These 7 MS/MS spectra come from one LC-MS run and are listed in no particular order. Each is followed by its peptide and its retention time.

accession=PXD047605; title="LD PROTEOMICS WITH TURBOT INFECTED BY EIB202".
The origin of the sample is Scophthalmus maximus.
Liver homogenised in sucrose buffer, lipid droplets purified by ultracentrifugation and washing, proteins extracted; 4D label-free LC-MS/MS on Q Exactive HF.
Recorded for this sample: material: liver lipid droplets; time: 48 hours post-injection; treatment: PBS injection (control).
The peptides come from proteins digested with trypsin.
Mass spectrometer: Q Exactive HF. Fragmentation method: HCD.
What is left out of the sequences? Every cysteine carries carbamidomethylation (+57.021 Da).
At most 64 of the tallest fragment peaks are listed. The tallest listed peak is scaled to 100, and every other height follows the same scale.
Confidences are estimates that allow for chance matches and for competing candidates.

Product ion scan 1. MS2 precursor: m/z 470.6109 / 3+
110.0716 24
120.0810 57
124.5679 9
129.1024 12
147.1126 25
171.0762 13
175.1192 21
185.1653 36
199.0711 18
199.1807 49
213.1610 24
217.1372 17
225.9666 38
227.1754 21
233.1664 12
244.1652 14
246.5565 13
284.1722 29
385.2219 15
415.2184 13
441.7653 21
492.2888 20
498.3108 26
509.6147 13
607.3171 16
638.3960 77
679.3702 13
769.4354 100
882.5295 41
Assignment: ESVVIIMGALIHK, firm
Peaks accounted for:
  110.0716 H immonium
  129.1024 y1-H2O
  147.1126 y1
  185.1653 int. VI-CO
  199.0711 b2-H2O
  199.1807 int. II-CO
  213.1610 int. VI
  227.1754 int. II
  284.1722 y2
  385.2219 y7++
  415.2184 b4
  441.7653 y8++
  498.3108 y9++
  638.3960 y6
  769.4354 y7
  882.5295 y8
tR = 63.4 min

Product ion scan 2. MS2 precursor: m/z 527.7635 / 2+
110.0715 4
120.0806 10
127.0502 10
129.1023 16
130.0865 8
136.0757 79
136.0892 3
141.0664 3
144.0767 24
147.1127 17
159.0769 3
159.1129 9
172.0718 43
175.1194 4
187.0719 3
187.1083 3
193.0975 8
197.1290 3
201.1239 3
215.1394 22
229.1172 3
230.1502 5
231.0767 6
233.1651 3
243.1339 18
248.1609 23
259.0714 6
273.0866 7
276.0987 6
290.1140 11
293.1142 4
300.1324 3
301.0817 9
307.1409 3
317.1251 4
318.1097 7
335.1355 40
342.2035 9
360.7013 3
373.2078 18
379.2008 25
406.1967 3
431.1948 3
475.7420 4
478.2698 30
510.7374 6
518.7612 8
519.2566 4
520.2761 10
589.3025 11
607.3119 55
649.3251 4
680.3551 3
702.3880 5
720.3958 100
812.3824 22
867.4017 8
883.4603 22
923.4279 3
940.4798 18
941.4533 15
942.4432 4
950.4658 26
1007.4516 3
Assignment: NGYLEVMTK, firm
Peaks accounted for:
  129.1023 y1-H2O
  130.0865 y1-NH3
  136.0757 Y immonium
  144.0767 a2
  147.1127 y1
  172.0718 b2
  201.1239 int. EV-CO
  215.1394 int. LE-CO
  229.1172 int. EV
  230.1502 y2-H2O
  243.1339 int. LE
  248.1609 y2
  307.1409 a3
  317.1251 b3-H2O
  318.1097 b3-NH3
  335.1355 b3
  342.2035 int. LEV
  360.7013 y6++
  379.2008 y3
  406.1967 int. YLE
  431.1948 b4-NH3
  478.2698 y4
  518.7612 precursor-H2O++
  519.2566 precursor-NH3++
  589.3025 y5-H2O
  607.3119 y5
  702.3880 y6-H2O
  720.3958 y6
  883.4603 y7
  940.4798 y8
tR = 27.1 min

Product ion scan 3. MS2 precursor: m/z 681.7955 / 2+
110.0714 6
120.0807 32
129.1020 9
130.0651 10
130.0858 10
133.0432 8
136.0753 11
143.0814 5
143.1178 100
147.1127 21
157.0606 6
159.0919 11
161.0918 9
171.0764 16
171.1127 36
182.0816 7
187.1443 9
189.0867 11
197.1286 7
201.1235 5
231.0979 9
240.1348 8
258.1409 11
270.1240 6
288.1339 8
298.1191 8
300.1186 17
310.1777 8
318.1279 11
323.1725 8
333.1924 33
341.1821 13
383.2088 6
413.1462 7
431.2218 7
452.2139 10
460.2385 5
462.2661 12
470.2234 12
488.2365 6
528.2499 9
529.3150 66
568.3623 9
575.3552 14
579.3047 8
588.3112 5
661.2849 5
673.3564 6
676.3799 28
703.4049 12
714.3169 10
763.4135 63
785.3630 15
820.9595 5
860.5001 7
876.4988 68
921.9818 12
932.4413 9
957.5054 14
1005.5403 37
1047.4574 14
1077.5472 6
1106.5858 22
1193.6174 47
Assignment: EWDFAWSMYK, firm
Peaks accounted for:
  120.0807 F immonium
  129.1020 y1-H2O
  130.0858 y1-NH3
  136.0753 Y immonium
  147.1127 y1
  159.0919 W immonium
  288.1339 a2
  298.1191 b2-H2O
  310.1777 y2
  413.1462 b3-H2O
  528.2499 y4
  714.3169 y5
  785.3630 y6
  932.4413 y7
  1047.4574 y8
Another precursor seems to contribute: GISTELSFPVWK/2 at m/z 682.37, with b2 171.1127, y2 333.1924, b5 488.2365, y4 529.3150, y5 676.3799, y6 763.4135, y7 876.4988, y8 1005.5403, y9 1106.5858, y10 1193.6174
tR = 63.9 min

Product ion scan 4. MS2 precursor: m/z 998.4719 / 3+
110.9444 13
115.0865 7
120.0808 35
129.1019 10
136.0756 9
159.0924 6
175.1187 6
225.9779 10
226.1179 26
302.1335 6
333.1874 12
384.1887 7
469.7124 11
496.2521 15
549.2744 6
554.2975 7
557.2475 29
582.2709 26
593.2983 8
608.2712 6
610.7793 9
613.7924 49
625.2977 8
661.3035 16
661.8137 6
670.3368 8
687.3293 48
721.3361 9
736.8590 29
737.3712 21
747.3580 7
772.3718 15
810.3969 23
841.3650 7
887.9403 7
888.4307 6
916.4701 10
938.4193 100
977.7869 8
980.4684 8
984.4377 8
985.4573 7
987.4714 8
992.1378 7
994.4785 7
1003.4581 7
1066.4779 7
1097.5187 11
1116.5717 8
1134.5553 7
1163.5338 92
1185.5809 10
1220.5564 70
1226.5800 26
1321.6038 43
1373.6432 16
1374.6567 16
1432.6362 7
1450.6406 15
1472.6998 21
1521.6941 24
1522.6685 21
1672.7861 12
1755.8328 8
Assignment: SGHFQPGVSSLEFVAETGPQPSEEYGTR, firm
Peaks accounted for:
  120.0808 F immonium
  136.0756 Y immonium
  175.1187 y1
  226.1179 int. QP
  302.1335 int. AET
  333.1874 y3
  384.1887 int. TGPQ
  469.7124 y8++
  496.2521 y4
  549.2744 b11++
  557.2475 b5
  582.2709 y10++
  608.2712 y5-NH3
  610.7793 y11++
  613.7924 b12++
  625.2977 y5
  661.3035 y12++
  687.3293 b13++
  736.8590 b14++
  772.3718 b15++
  810.3969 b8
  841.3650 y7
  938.4193 y8
  984.4377 b10
  1066.4779 y9
  1097.5187 b11
  1163.5338 y10
  1220.5564 y11
  1226.5800 b12
  1321.6038 y12
  1373.6432 b13
  1374.6567 b13 iso1
  1432.6362 y13-H2O
  1450.6406 y13
  1472.6998 b14
  1521.6941 y14
  1672.7861 b16
  1755.8328 b17-H2O
tR = 48.9 min

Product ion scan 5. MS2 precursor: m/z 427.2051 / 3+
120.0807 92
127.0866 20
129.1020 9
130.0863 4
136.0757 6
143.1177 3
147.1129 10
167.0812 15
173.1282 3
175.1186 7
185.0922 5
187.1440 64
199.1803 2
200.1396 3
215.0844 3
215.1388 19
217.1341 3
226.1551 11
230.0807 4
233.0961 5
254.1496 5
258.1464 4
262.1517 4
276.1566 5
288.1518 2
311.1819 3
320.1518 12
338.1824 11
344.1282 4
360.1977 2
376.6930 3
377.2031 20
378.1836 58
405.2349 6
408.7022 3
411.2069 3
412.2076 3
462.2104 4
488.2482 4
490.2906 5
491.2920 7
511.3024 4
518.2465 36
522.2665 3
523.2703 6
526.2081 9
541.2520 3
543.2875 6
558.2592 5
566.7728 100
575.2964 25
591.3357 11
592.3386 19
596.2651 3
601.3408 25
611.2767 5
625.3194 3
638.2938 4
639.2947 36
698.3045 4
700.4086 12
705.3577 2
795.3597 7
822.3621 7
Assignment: FPGRPEEEYR, good
Peaks accounted for:
  120.0807 F immonium
  136.0757 Y immonium
  175.1186 y1
  217.1341 a2
  311.1819 int. PGR
  338.1824 y2
  378.1836 y9+++
  518.2465 y8++
  558.2592 y9-NH3++
  566.7728 y9++
  596.2651 y4
  822.3621 y6
tR = 9.6 min

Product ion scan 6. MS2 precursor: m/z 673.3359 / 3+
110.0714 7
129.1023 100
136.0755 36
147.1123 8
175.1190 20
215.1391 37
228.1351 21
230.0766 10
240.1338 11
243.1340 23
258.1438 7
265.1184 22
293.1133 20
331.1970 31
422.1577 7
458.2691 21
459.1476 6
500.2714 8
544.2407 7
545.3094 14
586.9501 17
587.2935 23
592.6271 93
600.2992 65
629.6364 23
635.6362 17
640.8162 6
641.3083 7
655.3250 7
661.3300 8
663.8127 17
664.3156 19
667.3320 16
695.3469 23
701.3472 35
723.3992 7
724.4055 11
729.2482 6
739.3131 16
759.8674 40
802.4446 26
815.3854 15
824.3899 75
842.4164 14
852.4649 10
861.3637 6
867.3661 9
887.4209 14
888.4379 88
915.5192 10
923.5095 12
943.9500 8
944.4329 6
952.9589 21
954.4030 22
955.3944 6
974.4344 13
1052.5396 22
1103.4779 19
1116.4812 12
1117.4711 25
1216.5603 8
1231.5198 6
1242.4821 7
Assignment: LEKEESEEELKELQER, firm
Peaks accounted for:
  175.1190 y1
  215.1391 a2
  243.1340 b2
  458.2691 y7++
  500.2714 b4
  545.3094 y4
  592.6271 y14+++
  664.3156 b11-NH3++
  667.3320 precursor-H2O+++
  695.3469 y11++
  759.8674 y12++
  802.4446 y6
  815.3854 y13-H2O++
  824.3899 y13++
  888.4379 y14++
  915.5192 y7
  943.9500 y15-H2O++
  952.9589 y15++
  974.4344 b8
  1103.4779 b9
  1216.5603 b10
tR = 16.2 min

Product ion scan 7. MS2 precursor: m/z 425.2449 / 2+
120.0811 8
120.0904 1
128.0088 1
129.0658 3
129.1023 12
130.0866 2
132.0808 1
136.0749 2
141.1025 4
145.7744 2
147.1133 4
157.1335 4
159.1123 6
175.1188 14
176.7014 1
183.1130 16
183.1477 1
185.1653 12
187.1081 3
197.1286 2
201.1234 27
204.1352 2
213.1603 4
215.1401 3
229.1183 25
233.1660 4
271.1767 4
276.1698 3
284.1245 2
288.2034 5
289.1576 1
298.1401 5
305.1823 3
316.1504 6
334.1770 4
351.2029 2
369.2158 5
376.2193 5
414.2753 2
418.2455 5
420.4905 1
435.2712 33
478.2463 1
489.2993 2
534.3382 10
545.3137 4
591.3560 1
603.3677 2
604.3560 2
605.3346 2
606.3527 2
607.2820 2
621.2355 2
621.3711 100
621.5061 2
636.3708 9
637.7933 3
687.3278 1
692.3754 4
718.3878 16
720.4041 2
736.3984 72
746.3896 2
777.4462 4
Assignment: LDSVFLR, firm
Peaks accounted for:
  120.0811 F immonium
  159.1123 int. SV-CO
  175.1188 y1
  187.1081 int. SV
  201.1234 a2
  229.1183 b2
  271.1767 y2-NH3
  288.2034 y2
  298.1401 b3-H2O
  316.1504 b3
  334.1770 int. SVF
  418.2455 y3-NH3
  435.2712 y3
  534.3382 y4
  621.3711 y5
  718.3878 y6-H2O
  736.3984 y6
tR = 34.0 min